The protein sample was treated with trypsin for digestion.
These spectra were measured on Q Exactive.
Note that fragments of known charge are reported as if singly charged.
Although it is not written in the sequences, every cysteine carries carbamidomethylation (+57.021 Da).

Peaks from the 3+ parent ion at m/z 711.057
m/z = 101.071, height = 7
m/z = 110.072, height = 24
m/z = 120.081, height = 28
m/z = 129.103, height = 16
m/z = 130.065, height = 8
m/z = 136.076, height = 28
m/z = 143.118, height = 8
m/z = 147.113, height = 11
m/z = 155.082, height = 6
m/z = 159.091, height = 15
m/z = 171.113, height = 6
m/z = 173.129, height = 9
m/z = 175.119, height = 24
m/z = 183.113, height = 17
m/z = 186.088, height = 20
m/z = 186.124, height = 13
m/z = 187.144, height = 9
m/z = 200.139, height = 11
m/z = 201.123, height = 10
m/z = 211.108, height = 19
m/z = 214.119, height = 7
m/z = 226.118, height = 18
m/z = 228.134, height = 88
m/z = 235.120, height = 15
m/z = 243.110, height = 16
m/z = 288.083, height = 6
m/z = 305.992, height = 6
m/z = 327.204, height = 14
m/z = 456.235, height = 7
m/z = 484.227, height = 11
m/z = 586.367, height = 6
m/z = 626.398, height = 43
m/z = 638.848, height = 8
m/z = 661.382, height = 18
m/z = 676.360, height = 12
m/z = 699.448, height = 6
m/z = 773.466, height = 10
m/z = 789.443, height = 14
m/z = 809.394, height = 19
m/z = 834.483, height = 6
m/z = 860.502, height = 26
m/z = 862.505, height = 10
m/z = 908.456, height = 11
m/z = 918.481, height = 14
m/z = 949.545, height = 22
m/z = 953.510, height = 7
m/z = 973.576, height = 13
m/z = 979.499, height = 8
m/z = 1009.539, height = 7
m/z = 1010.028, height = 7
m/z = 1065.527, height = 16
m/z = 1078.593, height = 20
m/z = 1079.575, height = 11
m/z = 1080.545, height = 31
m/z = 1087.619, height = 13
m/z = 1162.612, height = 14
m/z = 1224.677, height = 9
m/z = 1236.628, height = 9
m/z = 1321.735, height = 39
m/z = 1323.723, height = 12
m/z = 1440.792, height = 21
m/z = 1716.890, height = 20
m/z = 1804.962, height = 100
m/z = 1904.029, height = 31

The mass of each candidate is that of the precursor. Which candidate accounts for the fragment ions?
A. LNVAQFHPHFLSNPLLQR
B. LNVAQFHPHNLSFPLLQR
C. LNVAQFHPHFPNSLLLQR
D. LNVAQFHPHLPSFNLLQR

Select B (LNVAQFHPHNLSFPLLQR).

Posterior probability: 99%
Fragment ions: imm(Q) at 101.071, imm(H) at 110.072, imm(F) at 120.081, internal-VA-CO at 143.118, internal-VA at 171.113, internal-LS-CO at 173.129, y1 at 175.119, internal-LS-H2O at 183.113, internal-NV-CO at 186.124, a2 at 200.139, internal-LS at 201.123, b2-NH3 at 211.108, internal-NV at 214.119, b2 at 228.134, internal-HP at 235.120, b3 at 327.204, internal-AQFH at 484.227, y5 at 626.398, y6 at 773.466, y7 at 860.502, y8 at 973.576, y17²⁺ at 1009.539, y9 at 1087.619, y10 at 1224.677, y11 at 1321.735, y12-H2O at 1440.792, y14-NH3 at 1716.890, y15 at 1804.962, y16 at 1904.029